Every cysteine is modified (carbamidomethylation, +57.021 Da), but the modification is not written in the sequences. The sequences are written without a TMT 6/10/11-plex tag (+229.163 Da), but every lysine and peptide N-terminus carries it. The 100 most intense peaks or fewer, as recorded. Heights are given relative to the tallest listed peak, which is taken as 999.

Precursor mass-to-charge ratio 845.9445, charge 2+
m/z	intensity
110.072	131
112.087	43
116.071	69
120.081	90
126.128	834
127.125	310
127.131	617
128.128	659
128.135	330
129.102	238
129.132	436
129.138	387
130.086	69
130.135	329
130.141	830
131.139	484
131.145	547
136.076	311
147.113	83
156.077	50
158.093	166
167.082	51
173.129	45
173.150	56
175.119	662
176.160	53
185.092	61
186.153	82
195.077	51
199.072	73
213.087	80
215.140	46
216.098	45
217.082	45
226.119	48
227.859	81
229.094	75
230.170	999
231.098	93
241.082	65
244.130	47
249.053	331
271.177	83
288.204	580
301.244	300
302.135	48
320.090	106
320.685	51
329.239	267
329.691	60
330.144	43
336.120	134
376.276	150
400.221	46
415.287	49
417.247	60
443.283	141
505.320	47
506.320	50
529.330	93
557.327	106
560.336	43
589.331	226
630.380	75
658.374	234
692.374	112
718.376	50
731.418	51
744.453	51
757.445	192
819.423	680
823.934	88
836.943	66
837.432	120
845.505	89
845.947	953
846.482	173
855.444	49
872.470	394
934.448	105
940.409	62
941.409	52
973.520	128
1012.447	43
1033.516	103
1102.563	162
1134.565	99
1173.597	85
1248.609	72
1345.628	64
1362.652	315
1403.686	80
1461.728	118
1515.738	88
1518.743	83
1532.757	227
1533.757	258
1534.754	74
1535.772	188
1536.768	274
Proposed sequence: VNNTVDTEATEIR (firm)
Modified residues: only the fixed ones
Molecular formula: C67[13C]4H120N19[15N]O27
Bond coverage: 12 of 12
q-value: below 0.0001
Taxon: Drosophila melanogaster
Fragment ions: {"230.170": "tag ion", "845.947": "prec(2+)", "126.128": "tag reporter", "130.141": "tag reporter", "819.423": "y7", "175.119": "y1", "128.128": "tag reporter", "127.131": "tag reporter", "288.204": "y2", "131.145": "tag reporter", "131.139": "tag reporter", "129.132": "tag reporter", "872.470": "b6", "129.138": "tag reporter", "128.135": "tag reporter", "130.135": "tag reporter", "1362.652": "y12", "127.125": "tag reporter", "301.244": "a1", "329.239": "b1", "658.374": "b4", "589.331": "y5", "757.445": "b5", "158.093": "y1-NH3", "1102.563": "b8", "443.283": "b2", "973.520": "b7", "837.432": "prec-NH3(2+)", "557.327": "b3", "934.448": "y8", "1033.516": "y9", "1134.565": "y10", "231.098": "internal TE", "529.330": "a3", "1173.597": "b9", "271.177": "y2-NH3", "1403.686": "b11", "213.087": "internal TE-H2O", "630.380": "a4", "229.094": "internal NN", "199.072": "internal DT-H2O", "1248.609": "y11", "836.943": "prec-H2O(2+)", "1345.628": "y12-NH3", "417.247": "y3", "718.376": "y6", "855.444": "b6-NH3", "415.287": "a2", "302.135": "internal TEA", "400.221": "y3-NH3", "217.082": "internal DT", "216.098": "internal NT", "112.087": "immonium R-NH3", "330.144": "internal NNT"}

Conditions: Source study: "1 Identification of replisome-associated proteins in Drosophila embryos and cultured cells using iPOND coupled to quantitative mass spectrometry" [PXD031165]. The analysed material came from Drosophila melanogaster. Experimental condition: extract: iPOND streptavidin pull-down of EdU-labelled nascent chromatin; multiplexed conditions: EdU pulse and thymidine chase replicates. Cleavage enzyme: trypsin. Ion dissociation was performed by HCD.